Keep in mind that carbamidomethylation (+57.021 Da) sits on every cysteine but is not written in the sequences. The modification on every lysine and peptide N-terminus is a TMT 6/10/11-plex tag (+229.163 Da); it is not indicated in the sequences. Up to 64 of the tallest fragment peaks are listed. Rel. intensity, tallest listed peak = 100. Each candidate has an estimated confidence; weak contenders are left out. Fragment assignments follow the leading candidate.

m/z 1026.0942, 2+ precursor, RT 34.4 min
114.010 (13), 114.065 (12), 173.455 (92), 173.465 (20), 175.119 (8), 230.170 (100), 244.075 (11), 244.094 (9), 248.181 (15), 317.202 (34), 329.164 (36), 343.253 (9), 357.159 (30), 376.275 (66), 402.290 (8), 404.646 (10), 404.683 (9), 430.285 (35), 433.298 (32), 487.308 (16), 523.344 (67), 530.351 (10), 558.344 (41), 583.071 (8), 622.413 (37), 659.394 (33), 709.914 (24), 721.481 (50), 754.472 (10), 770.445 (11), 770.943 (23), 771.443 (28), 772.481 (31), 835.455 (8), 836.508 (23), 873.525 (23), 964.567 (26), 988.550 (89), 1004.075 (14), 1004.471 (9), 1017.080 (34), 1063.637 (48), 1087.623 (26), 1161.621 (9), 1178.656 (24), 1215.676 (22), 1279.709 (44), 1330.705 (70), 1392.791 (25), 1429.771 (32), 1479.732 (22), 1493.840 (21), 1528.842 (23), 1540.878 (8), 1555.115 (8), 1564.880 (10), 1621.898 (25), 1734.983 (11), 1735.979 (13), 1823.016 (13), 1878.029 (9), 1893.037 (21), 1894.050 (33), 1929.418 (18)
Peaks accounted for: 230.170 = tag ion, 244.094 = QD internal, 317.202 = b1, 376.275 = y1, 402.290 = a2, 430.285 = b2, 487.308 = b3, 523.344 = y2, 530.351 = a4, 558.344 = b4, 622.413 = y3, 659.394 = b5, 721.481 = y4, 754.472 = b6-H2O, 772.481 = b6, 836.508 = y5, 873.525 = b7, 964.567 = y6, 988.550 = b8, 1017.080 = precursor-H2O 2+, 1063.637 = y7, 1087.623 = b9, 1178.656 = y8, 1215.676 = b10, 1279.709 = y9, 1330.705 = b11, 1392.791 = y10, 1429.771 = b12, 1493.840 = y11, 1528.842 = b13, 1564.880 = y12, 1621.898 = y13, 1734.983 = y14, 1735.979 = y14 isotope
Top hit: SIGATLTDVQDVVFK [firm]
Chemical formula: C87[13C]8H157N19[15N]2O28
Monoisotopic mass: 2050.1716 Da
Precursor mass error: +1.1 ppm
Intensity explained: 67%
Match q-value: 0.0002

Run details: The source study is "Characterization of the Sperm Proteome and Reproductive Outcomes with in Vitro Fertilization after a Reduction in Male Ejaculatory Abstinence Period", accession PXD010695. The analysed material came from Homo sapiens. Protein digestion was performed with trypsin. MS instrument: Orbitrap Fusion | fragmentation: HCD.